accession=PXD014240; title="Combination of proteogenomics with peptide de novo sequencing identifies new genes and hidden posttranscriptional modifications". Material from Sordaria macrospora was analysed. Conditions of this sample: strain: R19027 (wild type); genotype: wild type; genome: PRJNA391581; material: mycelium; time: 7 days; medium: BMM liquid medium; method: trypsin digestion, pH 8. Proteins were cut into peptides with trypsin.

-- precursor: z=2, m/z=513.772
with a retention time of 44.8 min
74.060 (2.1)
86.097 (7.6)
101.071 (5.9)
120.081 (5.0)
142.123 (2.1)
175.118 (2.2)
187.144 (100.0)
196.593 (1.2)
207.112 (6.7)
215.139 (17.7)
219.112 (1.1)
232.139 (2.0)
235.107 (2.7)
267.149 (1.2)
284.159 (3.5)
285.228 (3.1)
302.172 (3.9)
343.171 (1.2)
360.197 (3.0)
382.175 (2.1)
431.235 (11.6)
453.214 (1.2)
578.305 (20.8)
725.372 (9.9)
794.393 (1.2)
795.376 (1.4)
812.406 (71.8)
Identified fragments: {"175.118": "y1", "232.139": "y2", "360.197": "y3", "431.235": "y4", "578.305": "y5", "725.372": "y6", "812.406": "y7", "215.139": "b2", "302.172": "b3", "343.171": "y3-NH3", "794.393": "y7-H2O", "795.376": "y7-NH3", "284.159": "b3-H2O", "74.060": "a1", "187.144": "a2", "207.112": "int(SF-CO)", "219.112": "int(FA)", "235.107": "int(SF)", "382.175": "int(SFF)", "453.214": "int(SFFA)", "86.097": "L/I immonium", "101.071": "Q immonium", "120.081": "F immonium"}
Proposed sequence: TISFFAQGR (confidence 99%)
Modifications: none | Calculated monoisotopic mass: 1025.5294 Da | Intensity explained: 97% | Bond coverage: 7 of 8 | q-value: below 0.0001 | Residues whose order the peaks leave open: T1-I2